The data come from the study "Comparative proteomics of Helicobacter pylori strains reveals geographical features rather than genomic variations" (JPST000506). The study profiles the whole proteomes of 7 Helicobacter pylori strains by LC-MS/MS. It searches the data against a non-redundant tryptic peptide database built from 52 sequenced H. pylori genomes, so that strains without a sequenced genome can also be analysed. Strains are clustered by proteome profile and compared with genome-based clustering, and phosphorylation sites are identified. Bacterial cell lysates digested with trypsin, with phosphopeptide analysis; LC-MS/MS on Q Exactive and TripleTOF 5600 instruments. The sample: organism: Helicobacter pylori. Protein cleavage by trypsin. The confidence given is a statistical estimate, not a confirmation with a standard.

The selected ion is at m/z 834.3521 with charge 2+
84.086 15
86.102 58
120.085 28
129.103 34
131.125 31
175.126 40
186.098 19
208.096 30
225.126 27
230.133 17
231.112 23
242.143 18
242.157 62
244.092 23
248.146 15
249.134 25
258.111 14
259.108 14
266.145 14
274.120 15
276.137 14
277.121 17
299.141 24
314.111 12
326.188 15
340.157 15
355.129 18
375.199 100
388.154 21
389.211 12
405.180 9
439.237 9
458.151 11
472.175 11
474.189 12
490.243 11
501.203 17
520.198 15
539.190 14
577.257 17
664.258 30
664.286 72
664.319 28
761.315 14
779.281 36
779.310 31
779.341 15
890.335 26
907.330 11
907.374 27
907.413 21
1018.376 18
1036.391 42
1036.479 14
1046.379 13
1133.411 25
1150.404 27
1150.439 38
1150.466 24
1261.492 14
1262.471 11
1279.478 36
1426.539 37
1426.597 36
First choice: IQFENEQDSSDAER, probability 99%
Explained intensity: 30% | Backbone bonds with an ion: 8 of 13 | Source protein: Protein translocase subunit SecA (secA, O25475) | Position in protein: 785-798 | Organism: Helicobacter pylori | Neutral mass: 1666.690 Da | Residues the ladder does not order: I1-Q2, N5-E6, S10-D11, A12-R14
What each peak is:
225.126,b2-NH3
375.199,y3
389.211,b3
405.180,QFE internal
577.257,y5
664.286,y6
761.315,y7-H2O
779.310,y7
890.335,y8-NH3
907.374,y8
1150.466,y10
1261.492,y11-H2O
1262.471,y11-NH3
1279.478,y11
1426.597,y12